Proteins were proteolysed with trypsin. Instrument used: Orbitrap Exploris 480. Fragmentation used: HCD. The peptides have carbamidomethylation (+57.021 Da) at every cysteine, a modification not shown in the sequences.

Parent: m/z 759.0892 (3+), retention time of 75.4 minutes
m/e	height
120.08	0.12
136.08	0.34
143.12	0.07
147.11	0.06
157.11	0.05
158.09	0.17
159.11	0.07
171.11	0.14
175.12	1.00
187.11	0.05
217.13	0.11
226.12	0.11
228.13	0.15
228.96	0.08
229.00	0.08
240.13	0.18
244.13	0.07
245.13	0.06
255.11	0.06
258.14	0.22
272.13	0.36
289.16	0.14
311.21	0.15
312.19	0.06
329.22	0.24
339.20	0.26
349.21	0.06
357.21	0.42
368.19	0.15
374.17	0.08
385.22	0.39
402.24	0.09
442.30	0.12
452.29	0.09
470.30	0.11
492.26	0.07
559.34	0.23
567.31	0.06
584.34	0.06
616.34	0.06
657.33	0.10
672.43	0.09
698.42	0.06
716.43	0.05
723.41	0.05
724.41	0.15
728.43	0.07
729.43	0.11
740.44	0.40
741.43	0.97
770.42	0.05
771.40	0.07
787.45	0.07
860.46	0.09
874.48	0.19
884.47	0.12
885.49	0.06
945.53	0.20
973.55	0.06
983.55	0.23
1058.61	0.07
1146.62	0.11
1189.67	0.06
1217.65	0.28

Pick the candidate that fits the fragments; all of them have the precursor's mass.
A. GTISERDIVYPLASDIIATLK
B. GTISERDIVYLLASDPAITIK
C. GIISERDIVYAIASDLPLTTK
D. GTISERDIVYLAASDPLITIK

GIISERDIVYAIASDLPLTTK, candidate C.

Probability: 95%
Other possibilities: GISIERDIVYAIASDLPLTTK [5%]
Fragment annotation (top candidate): imm. Y at 136.08, a2 at 143.12, y1 at 147.11, b2 at 171.11, internal PLT at 312.19, y3 at 349.21, internal RDI at 385.22, y5 at 559.34, y6 at 672.43, y7-NH3 at 770.42, b7 at 771.40, y7 at 787.45, y8 at 874.48, b8 at 884.47, y9 at 945.53, b9 at 983.55, y10 at 1058.61, b10 at 1146.62, b11 at 1217.65